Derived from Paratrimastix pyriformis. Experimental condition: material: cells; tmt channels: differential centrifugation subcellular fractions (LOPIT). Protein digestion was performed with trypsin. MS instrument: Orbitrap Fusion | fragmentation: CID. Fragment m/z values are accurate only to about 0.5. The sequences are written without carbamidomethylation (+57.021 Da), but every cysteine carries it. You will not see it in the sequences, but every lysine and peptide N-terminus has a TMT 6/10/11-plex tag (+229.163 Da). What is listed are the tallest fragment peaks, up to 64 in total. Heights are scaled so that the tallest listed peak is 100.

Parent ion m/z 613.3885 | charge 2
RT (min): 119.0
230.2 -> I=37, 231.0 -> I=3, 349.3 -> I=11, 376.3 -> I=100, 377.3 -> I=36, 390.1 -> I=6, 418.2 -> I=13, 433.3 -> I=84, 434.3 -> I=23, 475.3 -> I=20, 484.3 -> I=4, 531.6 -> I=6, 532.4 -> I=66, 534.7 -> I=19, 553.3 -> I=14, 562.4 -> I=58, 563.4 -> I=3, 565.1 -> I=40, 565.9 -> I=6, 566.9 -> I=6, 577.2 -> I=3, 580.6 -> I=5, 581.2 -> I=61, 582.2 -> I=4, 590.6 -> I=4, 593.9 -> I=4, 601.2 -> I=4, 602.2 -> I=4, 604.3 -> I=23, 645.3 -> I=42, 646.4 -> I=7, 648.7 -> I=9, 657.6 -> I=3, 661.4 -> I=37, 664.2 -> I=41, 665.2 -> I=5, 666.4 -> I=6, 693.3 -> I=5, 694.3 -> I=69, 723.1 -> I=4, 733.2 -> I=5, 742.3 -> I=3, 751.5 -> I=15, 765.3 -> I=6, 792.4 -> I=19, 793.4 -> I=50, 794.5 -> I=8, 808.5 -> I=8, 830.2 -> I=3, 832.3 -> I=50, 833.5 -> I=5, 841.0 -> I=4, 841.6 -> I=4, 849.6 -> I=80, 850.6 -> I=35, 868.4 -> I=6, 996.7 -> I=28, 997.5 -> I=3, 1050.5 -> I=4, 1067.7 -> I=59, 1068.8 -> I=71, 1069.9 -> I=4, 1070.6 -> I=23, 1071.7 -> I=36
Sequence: FGFLVGK
Assignment confidence: 99%
Modified residues: only the fixed ones
Calculated monoisotopic mass: 1224.7636 Da
Mass error: -1.0 ppm
Intensity explained: 48%
Protein: Uncharacterized protein (PAPYR_3431, A0ABQ8UPL8)
Location: 27-33
Order not shown by the fragments: none
Annotated peaks:
230.2 -> I=37 "?", 231.0 -> I=3 "?", 349.3 -> I=11 "a1", 376.3 -> I=100 "y1", 377.3 -> I=36 "?", 390.1 -> I=6 "?", 418.2 -> I=13 "?", 433.3 -> I=84 "y2", 434.3 -> I=23 "?", 475.3 -> I=20 "?", 484.3 -> I=4 "?", 531.6 -> I=6 "?", 532.4 -> I=66 "y3", 534.7 -> I=19 "?", 553.3 -> I=14 "a3", 562.4 -> I=58 "?", 563.4 -> I=3 "?", 565.1 -> I=40 "?", 565.9 -> I=6 "?", 566.9 -> I=6 "?", 577.2 -> I=3 "?", 580.6 -> I=5 "?", 581.2 -> I=61 "b3", 582.2 -> I=4 "b3 isotope", 590.6 -> I=4 "?", 593.9 -> I=4 "?", 601.2 -> I=4 "?", 602.2 -> I=4 "?", 604.3 -> I=23 "parent-18^2+", 645.3 -> I=42 "y4", 646.4 -> I=7 "y4 isotope", 648.7 -> I=9 "?", 657.6 -> I=3 "?", 661.4 -> I=37 "?", 664.2 -> I=41 "?", 665.2 -> I=5 "?", 666.4 -> I=6 "a4", 693.3 -> I=5 "?", 694.3 -> I=69 "b4", 723.1 -> I=4 "?", 733.2 -> I=5 "?", 742.3 -> I=3 "?", 751.5 -> I=15 "?", 765.3 -> I=6 "?", 792.4 -> I=19 "y5", 793.4 -> I=50 "b5", 794.5 -> I=8 "b5 isotope", 808.5 -> I=8 "?", 830.2 -> I=3 "?", 832.3 -> I=50 "?", 833.5 -> I=5 "?", 841.0 -> I=4 "?", 841.6 -> I=4 "?", 849.6 -> I=80 "y6", 850.6 -> I=35 "y6 isotope", 868.4 -> I=6 "?", 996.7 -> I=28 "?", 997.5 -> I=3 "?", 1050.5 -> I=4 "?", 1067.7 -> I=59 "?", 1068.8 -> I=71 "?", 1069.9 -> I=4 "?", 1070.6 -> I=23 "?", 1071.7 -> I=36 "?"